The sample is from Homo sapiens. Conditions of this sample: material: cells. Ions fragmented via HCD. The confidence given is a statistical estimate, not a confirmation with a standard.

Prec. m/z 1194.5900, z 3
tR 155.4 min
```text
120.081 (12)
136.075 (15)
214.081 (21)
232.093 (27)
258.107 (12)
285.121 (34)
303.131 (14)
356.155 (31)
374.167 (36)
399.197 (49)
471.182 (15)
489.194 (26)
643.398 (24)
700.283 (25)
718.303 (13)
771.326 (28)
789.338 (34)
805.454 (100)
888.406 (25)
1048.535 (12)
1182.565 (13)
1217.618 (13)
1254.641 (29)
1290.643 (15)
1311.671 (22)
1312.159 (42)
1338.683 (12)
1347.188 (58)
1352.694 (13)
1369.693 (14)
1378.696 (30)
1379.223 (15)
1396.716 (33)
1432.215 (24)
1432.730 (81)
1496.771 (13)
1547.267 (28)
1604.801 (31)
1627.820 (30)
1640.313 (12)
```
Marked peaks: 805.454 (y8), 1347.188 (y25^2+), 399.197 (y4), 374.167 (b5), 789.338 (b9), 285.121 (b4-18), 1396.716 (y26^2+), 356.155 (b5-18), 1627.820 (y15), 771.326 (b9-18), 232.093 (b3), 489.194 (b6), 888.406 (b10), 700.283 (b8-18), 1432.215 (y27^2+), 1311.671 (y24^2+), 214.081 (b3-18), 136.075 (Y immonium), 1290.643 (y12), 471.182 (b6-18), 303.131 (b4), 718.303 (b8), 120.081 (F immonium), 1338.683 (y25-17^2+), 258.107 (AAD internal), 1048.535 (y10)
Best hit: SGSAADTQAVADAVTYQLGFHSIELNEPPLVHTAA with an M+1 precursor - 65% or SGSAADTQAVADAVTYQ[Deamidated]LGFHSIELNEPPLVHTAA - 20%
Protein match: Proteasome subunit beta type-6 (PSMB6, P28072)
Residues: 80-114
Protein's organism: Homo sapiens